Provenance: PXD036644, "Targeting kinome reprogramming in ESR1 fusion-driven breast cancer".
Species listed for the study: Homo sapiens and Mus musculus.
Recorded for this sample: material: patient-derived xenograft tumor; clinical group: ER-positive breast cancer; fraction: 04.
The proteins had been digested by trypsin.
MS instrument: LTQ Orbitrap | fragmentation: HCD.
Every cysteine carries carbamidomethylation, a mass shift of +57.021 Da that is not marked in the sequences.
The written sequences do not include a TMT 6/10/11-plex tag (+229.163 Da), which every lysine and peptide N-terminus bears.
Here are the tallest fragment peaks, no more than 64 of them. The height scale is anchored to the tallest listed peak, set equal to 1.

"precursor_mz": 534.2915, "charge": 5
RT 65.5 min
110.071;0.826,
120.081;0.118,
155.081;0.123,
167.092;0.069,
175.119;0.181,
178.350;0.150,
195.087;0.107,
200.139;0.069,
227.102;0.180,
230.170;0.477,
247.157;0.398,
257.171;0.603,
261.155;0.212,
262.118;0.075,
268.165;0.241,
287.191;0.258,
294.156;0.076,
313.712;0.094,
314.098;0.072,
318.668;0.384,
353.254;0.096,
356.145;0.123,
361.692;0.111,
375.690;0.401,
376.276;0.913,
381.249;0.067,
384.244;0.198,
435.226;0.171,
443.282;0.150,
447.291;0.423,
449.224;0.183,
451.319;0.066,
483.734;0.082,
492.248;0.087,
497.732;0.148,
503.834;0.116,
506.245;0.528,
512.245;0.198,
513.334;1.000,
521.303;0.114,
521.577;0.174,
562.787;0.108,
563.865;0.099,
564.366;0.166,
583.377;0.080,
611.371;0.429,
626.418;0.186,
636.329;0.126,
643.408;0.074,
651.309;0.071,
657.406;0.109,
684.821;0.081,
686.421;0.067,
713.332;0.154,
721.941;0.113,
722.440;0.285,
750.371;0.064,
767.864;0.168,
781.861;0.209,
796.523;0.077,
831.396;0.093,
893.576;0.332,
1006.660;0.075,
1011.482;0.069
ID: GPHDNFNIEDGHVLPGLIHK
Chance of being right: 0.99
Formula: C115[13C]8H189N31[15N]2O33
Calculated monoisotopic mass: 2666.4335 Da
Precursor mass error: -4.6 ppm
Precursor neutral mass: 2666.421 Da
Specificity: one end was not made by the enzyme
Residues whose order the peaks leave open: E9-D10, G16-L17
Annotation:
y1: 376.276
y2: 513.334
y2²⁺: 257.171
y3: 626.418
y3²⁺: 313.712
y5: 796.523
y6: 893.576
y6²⁺: 447.291
y7: 1006.660
y7²⁺: 503.834
b1: 287.191
b2: 384.244
b3: 521.303
b3²⁺: 261.155
b4: 636.329
b4²⁺: 318.668
b5: 750.371
b5²⁺: 375.690
b6²⁺: 449.224
b7: 1011.482
b7²⁺: 506.245
b8²⁺: 562.787
b10²⁺: 684.821
b11²⁺: 713.332
b12²⁺: 781.861
b12³⁺: 521.577
b13²⁺: 831.396
b7-NH3²⁺: 497.732
int(PG): 155.081
int(GH-CO): 167.092
int(GH): 195.087
int(NF): 262.118
int(LPG): 268.165
int(GHV): 294.156
int(LPGL): 381.249
imm. H: 110.071
imm. F: 120.081
intact tag: 230.170